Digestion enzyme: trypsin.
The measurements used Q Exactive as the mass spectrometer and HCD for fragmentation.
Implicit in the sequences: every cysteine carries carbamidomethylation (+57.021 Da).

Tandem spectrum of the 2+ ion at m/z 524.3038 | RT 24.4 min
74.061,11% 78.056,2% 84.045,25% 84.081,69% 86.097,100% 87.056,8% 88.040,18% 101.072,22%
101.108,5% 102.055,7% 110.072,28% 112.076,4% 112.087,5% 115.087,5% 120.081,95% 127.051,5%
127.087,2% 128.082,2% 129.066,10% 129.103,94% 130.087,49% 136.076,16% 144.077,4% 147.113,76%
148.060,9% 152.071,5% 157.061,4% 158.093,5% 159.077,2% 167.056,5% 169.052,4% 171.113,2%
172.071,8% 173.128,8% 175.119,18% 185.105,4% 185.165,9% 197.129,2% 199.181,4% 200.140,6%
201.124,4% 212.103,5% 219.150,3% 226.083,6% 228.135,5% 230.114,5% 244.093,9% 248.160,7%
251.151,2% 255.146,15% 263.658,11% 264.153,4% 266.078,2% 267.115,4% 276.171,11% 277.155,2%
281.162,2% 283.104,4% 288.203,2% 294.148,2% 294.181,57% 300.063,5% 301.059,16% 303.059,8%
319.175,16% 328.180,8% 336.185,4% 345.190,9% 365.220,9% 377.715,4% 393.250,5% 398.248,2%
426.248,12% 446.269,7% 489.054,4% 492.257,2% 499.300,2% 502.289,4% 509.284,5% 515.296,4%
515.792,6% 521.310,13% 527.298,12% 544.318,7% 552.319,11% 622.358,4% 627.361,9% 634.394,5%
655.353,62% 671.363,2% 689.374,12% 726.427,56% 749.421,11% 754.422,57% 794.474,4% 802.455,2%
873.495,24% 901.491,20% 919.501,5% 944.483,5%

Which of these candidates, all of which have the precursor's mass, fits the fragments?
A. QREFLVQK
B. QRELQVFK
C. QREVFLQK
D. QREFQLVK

Option: B; peptide: QRELQVFK. Matched b and y fragment ions: 3 for A, 12 for B, 3 for C and 3 for D.

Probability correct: 95%
Peak annotations:
  147.113 y1
  294.181 y2
  393.250 y3
  521.310 y4
  634.394 y5
  527.298 b4
  264.153 b4^2
  655.353 b5
  328.180 b5^2
  754.422 b6
  377.715 b6^2
  901.491 b7
  129.103 y1-H2O
  130.087 y1-NH3
  276.171 y2-H2O
  277.155 y2-NH3
  509.284 b4-H2O
  255.146 b4-H2O^2
  319.175 b5-H2O^2
  101.072 a1
  499.300 a4
  627.361 a5
  726.427 a6
  873.495 a7
  515.296 prec-H2O^2
  515.792 prec-NH3^2
  200.140 internal-QV-CO
  228.135 internal-QV
  84.045 imm E-H2O
  84.081 imm K-NH3
  86.097 imm L/I
  101.108 imm K
  102.055 imm E
  112.087 imm R-NH3
  120.081 imm F